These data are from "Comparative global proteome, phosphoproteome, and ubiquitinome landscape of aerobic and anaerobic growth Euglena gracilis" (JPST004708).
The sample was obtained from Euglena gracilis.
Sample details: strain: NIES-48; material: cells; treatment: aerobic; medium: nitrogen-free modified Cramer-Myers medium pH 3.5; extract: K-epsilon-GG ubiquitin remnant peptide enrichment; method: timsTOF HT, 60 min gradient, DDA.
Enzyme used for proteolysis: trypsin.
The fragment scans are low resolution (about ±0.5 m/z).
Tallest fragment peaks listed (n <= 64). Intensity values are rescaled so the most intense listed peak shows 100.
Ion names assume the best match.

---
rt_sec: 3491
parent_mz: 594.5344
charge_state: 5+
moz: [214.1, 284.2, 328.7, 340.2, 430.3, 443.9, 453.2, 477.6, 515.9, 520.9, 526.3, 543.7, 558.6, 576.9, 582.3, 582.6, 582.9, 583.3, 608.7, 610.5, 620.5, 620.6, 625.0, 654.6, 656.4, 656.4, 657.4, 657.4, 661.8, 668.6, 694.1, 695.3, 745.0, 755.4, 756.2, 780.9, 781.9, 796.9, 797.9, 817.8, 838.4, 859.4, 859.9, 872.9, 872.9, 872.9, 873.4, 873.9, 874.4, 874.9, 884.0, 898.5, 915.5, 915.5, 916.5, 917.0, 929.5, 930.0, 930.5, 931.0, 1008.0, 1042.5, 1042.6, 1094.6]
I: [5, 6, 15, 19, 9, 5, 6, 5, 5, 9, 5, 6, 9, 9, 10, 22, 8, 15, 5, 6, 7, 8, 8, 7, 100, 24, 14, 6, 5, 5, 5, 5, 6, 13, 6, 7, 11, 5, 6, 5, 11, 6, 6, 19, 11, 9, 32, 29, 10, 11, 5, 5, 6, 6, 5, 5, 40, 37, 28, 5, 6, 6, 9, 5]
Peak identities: 430.3 y4; 656.4 y6 +PE; 328.7 y6++; 755.4 y7 +V; 780.9 b13++; 873.4 b15++ +LA; 582.6 b15+++; 929.5 b16++ +I; 1094.6 y11-NH3
Suggested sequence: MRVSEVFHARLSM(ox)LAIVGSIVPELLGK, uncertain; alternatively M(ox)RVSEVFHARLSMLAIVGSIVPELLGK, outside chance
Neutral mass: 2967.636 Da